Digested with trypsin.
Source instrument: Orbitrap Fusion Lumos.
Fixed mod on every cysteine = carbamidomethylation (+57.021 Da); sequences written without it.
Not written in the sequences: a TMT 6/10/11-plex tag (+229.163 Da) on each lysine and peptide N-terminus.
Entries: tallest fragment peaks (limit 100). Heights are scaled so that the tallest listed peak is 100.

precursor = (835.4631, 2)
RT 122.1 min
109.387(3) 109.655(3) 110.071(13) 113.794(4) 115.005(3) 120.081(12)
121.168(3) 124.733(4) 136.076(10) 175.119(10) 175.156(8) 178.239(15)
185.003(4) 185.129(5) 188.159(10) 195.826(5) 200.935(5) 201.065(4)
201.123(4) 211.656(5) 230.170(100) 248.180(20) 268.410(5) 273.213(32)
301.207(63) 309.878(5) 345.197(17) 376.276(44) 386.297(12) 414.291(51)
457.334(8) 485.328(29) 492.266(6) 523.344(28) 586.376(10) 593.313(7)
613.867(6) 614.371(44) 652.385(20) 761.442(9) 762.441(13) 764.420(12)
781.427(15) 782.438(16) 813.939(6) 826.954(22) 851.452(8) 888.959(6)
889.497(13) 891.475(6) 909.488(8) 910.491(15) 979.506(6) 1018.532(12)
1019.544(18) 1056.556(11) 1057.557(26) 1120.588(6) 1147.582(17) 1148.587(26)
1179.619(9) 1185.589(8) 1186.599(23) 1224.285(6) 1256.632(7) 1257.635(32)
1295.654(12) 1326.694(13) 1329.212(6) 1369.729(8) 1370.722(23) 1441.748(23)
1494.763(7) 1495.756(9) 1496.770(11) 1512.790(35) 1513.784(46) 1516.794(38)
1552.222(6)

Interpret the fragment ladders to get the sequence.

From precursor m/z 835.4631 and charge 2+, the neutral mass comes to 1668.912 Da.

y fragments, read from the C-terminus, starting with one water and one proton (19.018):
y1 376.276: +357.258 = K(+229.16)
y2 523.344: +147.068 = F
y3 652.385: +129.041 = E
y4 781.427: +129.042 = E
y5 909.488: +128.061 = Q
y6 1056.556: +147.068 = F
y7 1185.589: +129.033 = E
y8 1256.632: +71.043 = A
y9 1369.729: +113.097 = L/I
End of the y ladder to MH+: 300.19 = A with the terminal +229.16

b series from the N-terminal end, starting value H+ (1.007):
b1 301.207: +300.200 = A with the terminal +229.16
b2 414.291: +113.084 = L/I
b3 485.328: +71.037 = A
b4 614.371: +129.043 = E
b5 761.442: +147.071 = F
b6 889.497: +128.055 = Q
b7 1018.532: +129.035 = E
b8 1147.582: +129.050 = E
The gap from the last b ion to the whole peptide (MH+, less water) is 504.33, which corresponds to a mass that would fit F + K(+229.16)

The spectrum matches ALAEFQEEFK, whose calculated mass is 1668.913 Da. Telling L from I takes more than these masses.

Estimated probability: 99%
Identified fragments:
mz,ion
120.081,imm F
230.170,cleaved tag
273.213,a1
301.207,b1
376.276,y1
386.297,a2
414.291,b2
457.334,a3
485.328,b3
523.344,y2
586.376,a4
614.371,b4
652.385,y3
761.442,b5
781.427,y4
826.954,precursor-NH3^2
889.497,b6
891.475,y5-H2O
909.488,y5
1018.532,b7
1056.556,y6
1147.582,b8
1185.589,y7
1256.632,y8
1369.729,y9